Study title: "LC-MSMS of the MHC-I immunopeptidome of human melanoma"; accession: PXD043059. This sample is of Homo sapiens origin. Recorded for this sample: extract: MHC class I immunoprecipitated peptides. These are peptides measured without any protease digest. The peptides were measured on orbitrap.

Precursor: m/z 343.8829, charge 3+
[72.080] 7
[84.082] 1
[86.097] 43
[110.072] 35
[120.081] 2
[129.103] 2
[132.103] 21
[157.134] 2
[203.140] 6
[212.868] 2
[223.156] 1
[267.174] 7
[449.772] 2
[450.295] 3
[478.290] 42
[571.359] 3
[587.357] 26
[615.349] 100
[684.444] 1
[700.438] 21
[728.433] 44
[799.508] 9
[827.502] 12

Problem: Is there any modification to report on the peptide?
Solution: Modifications to report: none.

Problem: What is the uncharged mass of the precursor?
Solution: Result 1028.627 Da; calc: (m/z − 1.00728) × 3.

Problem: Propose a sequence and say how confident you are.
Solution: RLAHHLVAL
Conf.: 99%
Lower-ranked matches: none close

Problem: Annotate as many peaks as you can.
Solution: y(1) 132.103, y(2) 203.140, b(4) 478.290, b(5) 615.349, b(6) 728.433, b(7) 827.502, b(8)^2+ 449.772, a(4) 450.295, a(5) 587.357, a(6) 700.438, a(7) 799.508, Imm-V 72.080, Imm-L/I 86.097, Imm-H 110.072

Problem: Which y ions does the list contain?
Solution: y1 and y2.